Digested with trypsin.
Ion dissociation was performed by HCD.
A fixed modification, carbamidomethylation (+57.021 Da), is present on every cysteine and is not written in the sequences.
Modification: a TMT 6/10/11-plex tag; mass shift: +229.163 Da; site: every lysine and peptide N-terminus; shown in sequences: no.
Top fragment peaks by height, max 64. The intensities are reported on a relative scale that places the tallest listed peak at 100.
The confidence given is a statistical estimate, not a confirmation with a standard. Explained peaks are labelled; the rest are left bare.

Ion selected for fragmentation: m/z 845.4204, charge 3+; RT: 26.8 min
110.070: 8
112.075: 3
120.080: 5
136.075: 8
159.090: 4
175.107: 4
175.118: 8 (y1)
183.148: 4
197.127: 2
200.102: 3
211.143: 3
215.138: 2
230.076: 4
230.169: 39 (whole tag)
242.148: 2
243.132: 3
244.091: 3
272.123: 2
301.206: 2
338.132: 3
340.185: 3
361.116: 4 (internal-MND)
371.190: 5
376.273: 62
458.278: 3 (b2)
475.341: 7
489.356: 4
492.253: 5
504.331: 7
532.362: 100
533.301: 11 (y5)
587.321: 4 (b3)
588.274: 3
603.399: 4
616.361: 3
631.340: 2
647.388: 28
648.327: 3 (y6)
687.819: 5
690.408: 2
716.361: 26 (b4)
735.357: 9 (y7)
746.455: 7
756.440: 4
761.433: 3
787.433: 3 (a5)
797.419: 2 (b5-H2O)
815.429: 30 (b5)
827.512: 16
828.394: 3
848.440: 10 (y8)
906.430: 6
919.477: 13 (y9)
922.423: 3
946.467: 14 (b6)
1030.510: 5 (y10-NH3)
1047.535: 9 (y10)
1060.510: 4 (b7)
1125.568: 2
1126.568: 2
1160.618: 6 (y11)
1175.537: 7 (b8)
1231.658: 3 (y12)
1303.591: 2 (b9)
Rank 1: VEEEVMNDQALQALSDSLGTR
Confidence: firm
Modifications: only the fixed ones
Elemental formula: C102[13C]4H177N28[15N]O40S
Monoisotopic mass: 2533.2533 Da
Precursor error: -5.5 ppm